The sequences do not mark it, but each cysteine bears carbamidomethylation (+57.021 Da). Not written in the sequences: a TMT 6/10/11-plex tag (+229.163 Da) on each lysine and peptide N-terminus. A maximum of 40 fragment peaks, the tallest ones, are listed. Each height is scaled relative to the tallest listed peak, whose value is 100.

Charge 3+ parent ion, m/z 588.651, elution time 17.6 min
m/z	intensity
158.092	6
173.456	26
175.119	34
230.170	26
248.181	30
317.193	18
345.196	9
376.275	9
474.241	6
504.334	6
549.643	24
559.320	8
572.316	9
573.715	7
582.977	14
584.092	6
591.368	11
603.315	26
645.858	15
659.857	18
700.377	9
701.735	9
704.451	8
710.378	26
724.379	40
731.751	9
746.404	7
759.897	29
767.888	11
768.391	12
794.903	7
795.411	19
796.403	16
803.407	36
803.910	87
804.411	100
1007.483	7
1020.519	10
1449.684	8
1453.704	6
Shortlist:
* DEMNKEIEAAR	almost certain
Molecular formula: C68[13C]8H128N18[15N]2O25S
Monoisotopic mass: 1762.9289 Da
Bonds covered: 7 of 10
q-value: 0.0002
Precursor neutral mass: 1762.931 Da
What each peak is:
158.092 y1-NH3
175.119 y1
230.170 whole tag
317.193 y3
345.196 b1
474.241 b2
559.320 y5
582.977 prec-NH3^3+
603.315 b6^2+
645.858 y9^2+
659.857 b7^2+
710.378 y10^2+
724.379 b8^2+
759.897 b9^2+
795.411 b10^2+

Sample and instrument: Source species: Homo sapiens. Recorded for this sample: material: sperm from semen; clinical group: normal. The proteins were cleaved with trypsin. The measurements used Orbitrap Fusion as the mass spectrometer and HCD for fragmentation.